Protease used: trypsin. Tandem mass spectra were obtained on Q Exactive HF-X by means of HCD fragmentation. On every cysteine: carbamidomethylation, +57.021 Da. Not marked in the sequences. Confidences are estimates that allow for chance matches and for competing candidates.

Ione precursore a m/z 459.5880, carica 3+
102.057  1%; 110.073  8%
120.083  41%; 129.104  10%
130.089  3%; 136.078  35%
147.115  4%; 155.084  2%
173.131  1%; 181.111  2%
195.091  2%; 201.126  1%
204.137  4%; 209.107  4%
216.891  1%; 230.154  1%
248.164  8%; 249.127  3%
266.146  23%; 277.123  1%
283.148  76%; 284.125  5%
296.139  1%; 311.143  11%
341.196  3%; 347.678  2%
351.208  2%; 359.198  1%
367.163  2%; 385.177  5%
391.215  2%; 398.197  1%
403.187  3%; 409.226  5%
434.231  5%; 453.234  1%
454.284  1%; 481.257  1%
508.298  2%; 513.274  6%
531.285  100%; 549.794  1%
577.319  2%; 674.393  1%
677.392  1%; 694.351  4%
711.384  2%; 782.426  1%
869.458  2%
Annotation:
y1-18 129.104
imm. H 110.073
b4 409.226
y1 147.115
y2 204.137
b2 209.107
y1-17 130.089
y3 341.196
b5 508.298
b6-18 577.319
b4-18 391.215
a2 181.111
y6 711.384
y8 869.458
imm. E 102.057
y7 782.426
b9-18^2 453.234
y4 454.284
b3 296.139
First choice: HASLVSAEQLHGK (very likely)
Error: +15.5 ppm
Intensity explained: 14%
Neutral mass: 1375.742 Da
Residues the ladder does not order: H1-A2, E8-Q9